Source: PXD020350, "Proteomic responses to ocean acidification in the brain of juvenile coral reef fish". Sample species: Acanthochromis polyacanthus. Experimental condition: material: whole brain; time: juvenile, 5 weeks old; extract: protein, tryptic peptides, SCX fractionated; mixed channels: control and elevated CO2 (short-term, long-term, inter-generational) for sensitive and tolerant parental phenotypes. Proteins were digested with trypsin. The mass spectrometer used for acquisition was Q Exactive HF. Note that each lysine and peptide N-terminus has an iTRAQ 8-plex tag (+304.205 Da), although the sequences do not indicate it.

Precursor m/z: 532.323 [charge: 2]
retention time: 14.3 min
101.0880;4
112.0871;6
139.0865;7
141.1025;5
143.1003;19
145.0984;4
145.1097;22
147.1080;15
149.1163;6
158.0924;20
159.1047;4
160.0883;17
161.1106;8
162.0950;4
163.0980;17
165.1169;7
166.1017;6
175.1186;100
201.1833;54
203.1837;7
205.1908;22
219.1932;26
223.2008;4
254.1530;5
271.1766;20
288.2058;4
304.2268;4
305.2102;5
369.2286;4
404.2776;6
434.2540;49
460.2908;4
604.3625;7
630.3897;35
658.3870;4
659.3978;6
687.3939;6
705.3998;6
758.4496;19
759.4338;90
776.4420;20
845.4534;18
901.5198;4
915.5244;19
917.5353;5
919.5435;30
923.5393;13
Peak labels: 175.1186 = y1; 288.2058 = y2; 460.2908 = y4; 630.3897 = y6; 434.2540 = b1; 604.3625 = b3; 705.3998 = b4; 776.4420 = b5; 158.0924 = y1-17; 271.1766 = y2-17; 687.3939 = b4-18; 758.4496 = b5-18; 112.0871 = Imm-R-17; 305.2102 = whole tag
Peptide: EVATAIR, 0.95
Chemical formula: C39[13C]7H82N13[15N]O14
Intensity explained: 39%
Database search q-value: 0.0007
Protein match: Small ribosomal subunit protein uS5 (A0A3Q1GQI4)
Protein positions: 132-138
Measured neutral mass: 1062.631 Da